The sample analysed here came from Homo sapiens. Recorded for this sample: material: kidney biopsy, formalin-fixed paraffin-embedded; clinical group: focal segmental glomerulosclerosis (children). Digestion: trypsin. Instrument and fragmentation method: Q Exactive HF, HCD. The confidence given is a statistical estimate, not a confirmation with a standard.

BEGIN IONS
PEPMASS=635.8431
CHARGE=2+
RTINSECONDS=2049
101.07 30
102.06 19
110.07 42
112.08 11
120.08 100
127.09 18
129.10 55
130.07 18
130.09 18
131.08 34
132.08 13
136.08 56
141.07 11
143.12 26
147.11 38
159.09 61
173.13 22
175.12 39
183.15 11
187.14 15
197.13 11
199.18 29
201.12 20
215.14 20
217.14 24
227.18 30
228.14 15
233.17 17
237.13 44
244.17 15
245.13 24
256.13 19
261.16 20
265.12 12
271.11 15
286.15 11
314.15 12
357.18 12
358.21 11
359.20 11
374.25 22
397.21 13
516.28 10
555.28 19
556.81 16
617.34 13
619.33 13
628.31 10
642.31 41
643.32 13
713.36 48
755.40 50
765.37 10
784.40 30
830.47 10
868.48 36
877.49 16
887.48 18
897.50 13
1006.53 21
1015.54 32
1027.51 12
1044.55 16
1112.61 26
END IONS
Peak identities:
imm(F): 120.08
y1-H2O: 129.10
y1-NH3: 130.09
a1: 131.08
imm(Y): 136.08
y1: 147.11
a2: 228.14
b2: 256.13
y3: 397.21
b4: 516.28
y5: 555.28
y10^2: 556.81
y6: 642.31
y7: 755.40
y8: 868.48
y9: 1015.54
y10: 1112.61
Top candidate: (cam)-TPFLLSGTSYK (prob. 0.80)
Observed mass: 1269.672 Da